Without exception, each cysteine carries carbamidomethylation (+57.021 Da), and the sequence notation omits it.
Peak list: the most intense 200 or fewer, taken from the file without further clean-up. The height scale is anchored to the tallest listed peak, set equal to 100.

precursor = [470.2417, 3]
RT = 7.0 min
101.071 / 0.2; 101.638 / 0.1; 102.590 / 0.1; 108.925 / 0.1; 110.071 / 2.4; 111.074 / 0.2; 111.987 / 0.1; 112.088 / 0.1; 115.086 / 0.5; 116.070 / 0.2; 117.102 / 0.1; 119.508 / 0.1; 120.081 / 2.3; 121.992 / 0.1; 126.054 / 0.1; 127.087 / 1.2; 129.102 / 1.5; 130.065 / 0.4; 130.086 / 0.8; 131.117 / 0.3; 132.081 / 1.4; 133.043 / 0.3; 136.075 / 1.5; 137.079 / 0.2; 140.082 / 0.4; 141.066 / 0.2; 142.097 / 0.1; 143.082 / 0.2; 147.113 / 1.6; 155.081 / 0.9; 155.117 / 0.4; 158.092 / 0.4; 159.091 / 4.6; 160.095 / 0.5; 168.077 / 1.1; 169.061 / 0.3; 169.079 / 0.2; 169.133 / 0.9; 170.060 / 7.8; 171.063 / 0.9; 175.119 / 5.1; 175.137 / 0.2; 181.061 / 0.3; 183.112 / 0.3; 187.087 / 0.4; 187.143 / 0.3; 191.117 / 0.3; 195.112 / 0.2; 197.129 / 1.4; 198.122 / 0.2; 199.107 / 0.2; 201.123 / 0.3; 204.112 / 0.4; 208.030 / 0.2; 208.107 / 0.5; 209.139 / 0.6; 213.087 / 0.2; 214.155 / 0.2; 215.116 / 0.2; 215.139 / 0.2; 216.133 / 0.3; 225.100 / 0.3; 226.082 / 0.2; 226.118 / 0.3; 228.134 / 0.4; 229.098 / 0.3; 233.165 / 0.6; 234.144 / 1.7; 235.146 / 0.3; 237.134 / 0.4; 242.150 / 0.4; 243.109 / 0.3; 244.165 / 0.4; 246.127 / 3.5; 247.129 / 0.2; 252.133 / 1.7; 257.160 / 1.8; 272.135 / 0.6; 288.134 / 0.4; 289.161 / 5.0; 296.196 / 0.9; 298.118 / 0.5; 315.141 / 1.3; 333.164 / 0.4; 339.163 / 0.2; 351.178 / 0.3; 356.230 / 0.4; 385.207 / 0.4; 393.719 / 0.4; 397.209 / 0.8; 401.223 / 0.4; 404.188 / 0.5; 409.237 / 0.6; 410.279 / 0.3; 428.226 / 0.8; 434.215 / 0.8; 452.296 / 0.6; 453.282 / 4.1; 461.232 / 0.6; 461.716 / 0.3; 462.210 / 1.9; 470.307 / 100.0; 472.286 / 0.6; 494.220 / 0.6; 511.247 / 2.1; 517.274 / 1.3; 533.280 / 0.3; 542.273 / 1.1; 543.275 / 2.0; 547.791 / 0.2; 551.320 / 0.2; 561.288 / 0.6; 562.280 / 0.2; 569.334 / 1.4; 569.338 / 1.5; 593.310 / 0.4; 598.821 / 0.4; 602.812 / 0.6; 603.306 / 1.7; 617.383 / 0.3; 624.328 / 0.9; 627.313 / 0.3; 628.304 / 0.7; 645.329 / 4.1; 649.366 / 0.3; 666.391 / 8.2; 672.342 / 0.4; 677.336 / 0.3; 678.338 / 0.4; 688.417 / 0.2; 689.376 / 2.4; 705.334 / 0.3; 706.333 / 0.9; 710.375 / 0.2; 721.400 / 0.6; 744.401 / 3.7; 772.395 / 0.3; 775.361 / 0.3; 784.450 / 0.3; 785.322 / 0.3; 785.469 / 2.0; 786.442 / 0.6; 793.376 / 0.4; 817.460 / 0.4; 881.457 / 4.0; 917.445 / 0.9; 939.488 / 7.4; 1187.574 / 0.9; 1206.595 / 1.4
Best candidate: WQNVHVQIDNR
Reliability: 0.99
Monoisotopic mass: 1407.7007 Da | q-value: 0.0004 | Neutral mass: 1407.703 Da | Order not shown by the fragments: W1-Q2, N3-V4
Labelled peaks: y1 at 175.119 | y2 at 289.161 | y3 at 404.188 | y4 at 517.274 | y5 at 645.329 | y6 at 744.401 | y7 at 881.457 | y9++ at 547.791 | b2 at 315.141 | b5++ at 333.164 | y1-NH3 at 158.092 | y2-NH3 at 272.135 | y5-H2O at 627.313 | y5-NH3 at 628.304 | y10-H2O++ at 602.812 | y10-NH3++ at 603.306 | b2-NH3 at 298.118 | internal NVH at 351.178 | Imm-Q at 101.071 | Imm-H at 110.071 | Imm-R-NH3 at 112.088 | Imm-W at 159.091 | Imm-H M+1 at 111.074 | Imm-W M+1 at 160.095

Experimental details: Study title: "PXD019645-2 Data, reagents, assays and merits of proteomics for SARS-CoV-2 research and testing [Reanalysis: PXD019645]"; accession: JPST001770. Cleavage enzyme: trypsin. Acquired on Orbitrap Fusion Lumos.